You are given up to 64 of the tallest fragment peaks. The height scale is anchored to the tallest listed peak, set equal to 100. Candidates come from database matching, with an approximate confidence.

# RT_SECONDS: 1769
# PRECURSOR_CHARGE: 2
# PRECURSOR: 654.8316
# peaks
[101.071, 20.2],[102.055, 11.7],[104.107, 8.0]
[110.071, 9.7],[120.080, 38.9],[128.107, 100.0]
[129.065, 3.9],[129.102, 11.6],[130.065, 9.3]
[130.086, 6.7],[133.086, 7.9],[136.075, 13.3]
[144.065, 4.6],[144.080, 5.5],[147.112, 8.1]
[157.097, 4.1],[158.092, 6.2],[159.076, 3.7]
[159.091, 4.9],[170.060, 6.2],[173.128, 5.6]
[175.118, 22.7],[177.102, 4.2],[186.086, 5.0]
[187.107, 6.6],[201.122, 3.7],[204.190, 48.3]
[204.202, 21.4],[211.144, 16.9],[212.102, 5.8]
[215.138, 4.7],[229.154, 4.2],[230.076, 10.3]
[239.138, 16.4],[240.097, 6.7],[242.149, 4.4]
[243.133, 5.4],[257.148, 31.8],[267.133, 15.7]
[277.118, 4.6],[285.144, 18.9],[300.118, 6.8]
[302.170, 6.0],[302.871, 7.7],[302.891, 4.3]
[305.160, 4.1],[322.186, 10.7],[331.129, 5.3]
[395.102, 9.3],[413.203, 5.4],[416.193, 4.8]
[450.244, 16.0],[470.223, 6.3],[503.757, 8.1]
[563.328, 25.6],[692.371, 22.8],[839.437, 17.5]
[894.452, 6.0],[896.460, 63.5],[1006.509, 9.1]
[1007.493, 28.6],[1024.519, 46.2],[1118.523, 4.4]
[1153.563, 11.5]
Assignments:
- 175.118: y1 +R
- 322.186: y2 +F
- 450.244: y3 +Q
- 563.328: y4 +L
- 692.371: y5 +E
- 839.437: y6 +F
- 896.460: y7 +G
- 1024.519: y8 +Q
- 1153.563: y9 +E
- 285.144: b2 +[Acetyl]-LE
- 413.203: b3 +Q
- 470.223: b4 +G
- 158.092: y1-17
- 305.160: y2-17
- 1006.509: y8-18
- 1007.493: y8-17
- 503.757: y8-18^2
- 267.133: b2-18
- 128.107: a1
- 257.148: a2
- 186.086: int QG
- 215.138: int EL-28
- 242.149: int LQ
- 243.133: int EL
- 277.118: int FE
- 101.071: immonium Q
- 102.055: immonium E
- 120.080: immonium F
Putative IDs:
- [Acetyl]-LEQGFELQFR (confidence 0.80)
Measured neutral mass: 1307.649 Da

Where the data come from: The biological material was derived from Mus musculus. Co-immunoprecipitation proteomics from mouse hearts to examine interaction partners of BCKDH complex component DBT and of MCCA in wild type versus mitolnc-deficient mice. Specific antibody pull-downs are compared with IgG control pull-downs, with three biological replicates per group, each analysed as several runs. The sample: genotype: wild type; treatment: anti-MCCA antibody pull-down. The proteins underwent trypsin digestion. Fragmentation was carried out by HCD, with Q Exactive as the instrument.